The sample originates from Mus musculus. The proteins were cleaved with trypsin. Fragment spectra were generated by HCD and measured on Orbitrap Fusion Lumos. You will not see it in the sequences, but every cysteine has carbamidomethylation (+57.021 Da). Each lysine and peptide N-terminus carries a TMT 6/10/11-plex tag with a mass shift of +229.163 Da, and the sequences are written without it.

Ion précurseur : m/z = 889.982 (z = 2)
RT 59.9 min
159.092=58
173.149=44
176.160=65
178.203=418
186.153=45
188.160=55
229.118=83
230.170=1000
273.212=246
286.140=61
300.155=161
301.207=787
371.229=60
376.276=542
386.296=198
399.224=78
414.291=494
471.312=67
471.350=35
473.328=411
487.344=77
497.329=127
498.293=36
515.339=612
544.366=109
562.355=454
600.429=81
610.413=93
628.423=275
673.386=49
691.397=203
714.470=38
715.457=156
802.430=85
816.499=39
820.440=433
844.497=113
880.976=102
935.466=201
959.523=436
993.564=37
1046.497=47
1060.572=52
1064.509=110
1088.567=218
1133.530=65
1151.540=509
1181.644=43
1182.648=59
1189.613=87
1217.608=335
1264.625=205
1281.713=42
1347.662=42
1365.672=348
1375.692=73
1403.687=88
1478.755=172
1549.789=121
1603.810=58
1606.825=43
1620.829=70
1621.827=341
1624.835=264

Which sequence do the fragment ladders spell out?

The precursor, m/z 889.982 with charge state 2+, has neutral mass 1777.949 Da.

y ladder, starting at 19.018 for water plus a proton, read from the C-terminus:
y1 376.276: +357.258 = K(+229.16)
y2 562.355: +186.079 = W
y3 691.397: +129.042 = E
y4 820.440: +129.043 = E
y5 935.466: +115.026 = D
y6 1064.509: +129.043 = E
y7 1151.540: +87.031 = S
y8 1264.625: +113.085 = L/I
y9 1365.672: +101.047 = T
y10 1478.755: +113.083 = L/I
Beyond the last y ion, up to the whole peptide (MH+): 300.20 = A with the terminal +229.16

b ions: N-terminus first, starting mass one proton (1.007):
b1 301.207: +300.200 = A with the terminal +229.16
b2 414.291: +113.084 = L/I
b3 515.339: +101.048 = T
b4 628.423: +113.084 = L/I
b5 715.457: +87.034 = S
b6 844.497: +129.040 = E
b7 959.523: +115.026 = D
b8 1088.567: +129.044 = E
b9 1217.608: +129.041 = E
b10 1403.687: +186.079 = W
Gap from the last b ion to MH+ - H2O: 357.26 = K(+229.16)

Peptide match AITISEDEEWK; calc. mass 1777.950 Da. Caveat: nothing in these steps tells L from I.

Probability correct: 99%
Peaks accounted for:
  376.276 y1
  562.355 y2
  691.397 y3
  820.440 y4
  935.466 y5
  1064.509 y6
  1151.540 y7
  1264.625 y8
  1365.672 y9
  1478.755 y10
  301.207 b1
  414.291 b2
  515.339 b3
  628.423 b4
  715.457 b5
  844.497 b6
  959.523 b7
  1088.567 b8
  1217.608 b9
  1403.687 b10
  673.386 y3-H2O
  802.430 y4-H2O
  1046.497 y6-H2O
  1133.530 y7-H2O
  1347.662 y9-H2O
  497.329 b3-H2O
  610.413 b4-H2O
  273.212 a1
  386.296 a2
  487.344 a3
  600.429 a4
  816.499 a6
  1060.572 a8
  1189.613 a9
  1375.692 a10
  880.976 precursor-H2O²⁺
  159.092 immonium W
  230.170 whole tag